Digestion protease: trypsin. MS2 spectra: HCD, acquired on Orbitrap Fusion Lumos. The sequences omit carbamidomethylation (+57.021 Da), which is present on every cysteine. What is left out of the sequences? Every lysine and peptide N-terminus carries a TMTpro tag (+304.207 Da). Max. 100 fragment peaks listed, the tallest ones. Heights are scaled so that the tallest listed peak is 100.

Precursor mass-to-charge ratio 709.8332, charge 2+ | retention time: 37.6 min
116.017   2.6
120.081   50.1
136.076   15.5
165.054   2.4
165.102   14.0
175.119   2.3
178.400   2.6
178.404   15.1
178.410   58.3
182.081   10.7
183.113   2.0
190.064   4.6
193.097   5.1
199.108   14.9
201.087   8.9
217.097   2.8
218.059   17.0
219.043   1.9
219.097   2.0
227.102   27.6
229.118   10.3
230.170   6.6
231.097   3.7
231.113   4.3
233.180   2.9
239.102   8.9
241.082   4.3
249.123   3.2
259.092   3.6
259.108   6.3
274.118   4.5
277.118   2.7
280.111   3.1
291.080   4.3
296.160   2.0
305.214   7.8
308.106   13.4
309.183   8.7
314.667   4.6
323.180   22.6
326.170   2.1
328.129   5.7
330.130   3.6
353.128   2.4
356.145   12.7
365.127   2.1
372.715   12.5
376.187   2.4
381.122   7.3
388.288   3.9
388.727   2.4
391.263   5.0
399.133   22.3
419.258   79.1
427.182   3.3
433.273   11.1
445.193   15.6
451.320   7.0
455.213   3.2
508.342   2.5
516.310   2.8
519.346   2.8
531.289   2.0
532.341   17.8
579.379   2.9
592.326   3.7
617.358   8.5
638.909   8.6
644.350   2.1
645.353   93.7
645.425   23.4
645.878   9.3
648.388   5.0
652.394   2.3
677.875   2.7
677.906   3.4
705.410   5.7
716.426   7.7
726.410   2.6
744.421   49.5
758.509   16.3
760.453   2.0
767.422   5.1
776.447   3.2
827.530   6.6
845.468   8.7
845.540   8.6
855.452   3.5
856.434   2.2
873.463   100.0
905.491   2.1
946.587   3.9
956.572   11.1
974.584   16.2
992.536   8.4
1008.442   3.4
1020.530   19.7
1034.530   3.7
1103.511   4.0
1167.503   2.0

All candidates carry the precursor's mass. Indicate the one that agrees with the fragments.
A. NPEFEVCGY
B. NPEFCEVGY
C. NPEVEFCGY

C, sequence NPEVEFCGY. b and y ions with a match: 7 for A, 5 for B and 9 for C.

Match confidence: 0.99
Explained peaks:
immonium F	120.081
immonium Y	136.076
y1	182.081
CG-CO internal	190.064
PE-CO internal	199.108
CG internal	218.059
PE internal	227.102
EV internal	229.118
y2	239.102
EF-CO internal	249.123
EF-H2O internal	259.108
EF internal	277.118
FC-CO internal	280.111
cleaved tag	305.214
FC internal	308.106
PEV internal	326.170
FCG internal	365.127
VEF internal	376.187
y3-H2O	381.122
a1	391.263
y3	399.133
b1	419.258
PEVE internal	455.213
b2	516.310
a3	617.358
b3	645.353
a4	716.426
b4-H2O	726.410
b4	744.421
a5	845.468
b5-H2O	855.452
b5-NH3	856.434
b5	873.463
a6	992.536
b6	1020.530